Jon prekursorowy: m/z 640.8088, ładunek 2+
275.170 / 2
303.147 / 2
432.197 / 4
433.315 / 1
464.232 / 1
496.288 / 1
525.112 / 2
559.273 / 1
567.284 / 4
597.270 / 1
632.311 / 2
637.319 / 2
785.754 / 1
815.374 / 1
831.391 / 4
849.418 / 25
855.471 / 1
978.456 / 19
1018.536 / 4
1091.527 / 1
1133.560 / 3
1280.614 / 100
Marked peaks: 849.418 y7, 978.456 y8, 1091.527 y9, 855.471 b7, 1018.536 b8, 1133.560 b9, 567.284 b9++, 831.391 y7-H2O, 1280.614 parent, 496.288 int. IEPR
Sequence: (ac)-FIEPRGIYDE - 90%
Modified residues: acetylation on the N-terminus
Calculated mass: 1279.6085 Da
Share of listed intensity explained: 88%
Bonds covered: 6 of 9
From protein: Eukaryotic translation initiation factor 3 subunit E (eif-3.E, O61820)
Neutral mass: 1279.603 Da
Order taken from the database: P4-I7

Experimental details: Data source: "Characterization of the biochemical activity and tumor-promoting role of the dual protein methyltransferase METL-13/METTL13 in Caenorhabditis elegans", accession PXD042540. The sample originates from Caenorhabditis elegans. The proteins were cleaved with Glu-C.